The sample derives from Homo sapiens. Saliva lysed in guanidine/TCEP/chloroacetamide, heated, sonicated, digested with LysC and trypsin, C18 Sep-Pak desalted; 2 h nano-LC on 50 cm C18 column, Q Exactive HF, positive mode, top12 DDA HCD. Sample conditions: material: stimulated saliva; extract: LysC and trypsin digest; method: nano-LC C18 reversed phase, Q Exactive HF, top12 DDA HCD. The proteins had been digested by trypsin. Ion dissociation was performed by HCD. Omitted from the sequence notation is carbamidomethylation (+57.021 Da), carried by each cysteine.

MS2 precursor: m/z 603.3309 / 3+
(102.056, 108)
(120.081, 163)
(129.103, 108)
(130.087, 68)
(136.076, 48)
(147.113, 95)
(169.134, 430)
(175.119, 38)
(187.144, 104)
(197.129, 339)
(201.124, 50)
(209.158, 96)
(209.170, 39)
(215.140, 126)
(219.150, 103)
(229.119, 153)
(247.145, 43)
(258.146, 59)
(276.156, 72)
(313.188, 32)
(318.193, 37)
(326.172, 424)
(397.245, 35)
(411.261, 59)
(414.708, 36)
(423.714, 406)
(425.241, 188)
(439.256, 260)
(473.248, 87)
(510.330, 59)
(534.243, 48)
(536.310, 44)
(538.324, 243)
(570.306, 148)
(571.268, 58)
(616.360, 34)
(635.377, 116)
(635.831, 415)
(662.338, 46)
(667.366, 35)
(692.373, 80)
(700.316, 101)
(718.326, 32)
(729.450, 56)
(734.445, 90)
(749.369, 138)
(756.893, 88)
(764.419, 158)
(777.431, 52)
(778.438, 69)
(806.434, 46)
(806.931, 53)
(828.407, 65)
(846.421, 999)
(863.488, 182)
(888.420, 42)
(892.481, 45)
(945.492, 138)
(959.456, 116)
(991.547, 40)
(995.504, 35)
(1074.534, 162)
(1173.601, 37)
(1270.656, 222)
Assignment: VPVELPVEVPSKQ[Deamidated]EEK
Reliability: secure
Runners-up: nothing close
Calculated mass: 1806.9615 Da | Intensity explained: 80% | Protein: Involucrin (IVL, P07476) | Residues: 47-62 | Organism: Homo sapiens | Residues whose order the peaks leave open: Q13-E14
Explained peaks:
846.42 y7
169.13 a2
326.17 int. PVE
635.83 y11++
423.71 y7++
197.13 b2
439.26 int. PVEL
538.32 b5
1270.66 y11
425.24 b4
863.49 b8
1074.53 y9
229.12 int. VE
570.31 y15+++
749.37 y6
945.49 y8
635.38 b6
129.10 y1-H2O
102.06 imm E
700.32 int. PSKQ[Deamidated]EE
147.11 y1
734.45 b7
756.89 y13++
473.25 y8++
692.37 y12++
276.16 y2
130.09 y1-NH3
828.41 y7-H2O
258.15 y2-H2O
510.33 a5
806.93 y14++ iso1
201.12 int. VE-CO
534.24 y4
806.43 y14++
662.34 y5
536.31 int. PVELP
1173.60 y10
414.71 y7-H2O++
397.25 a4
313.19 int. PSK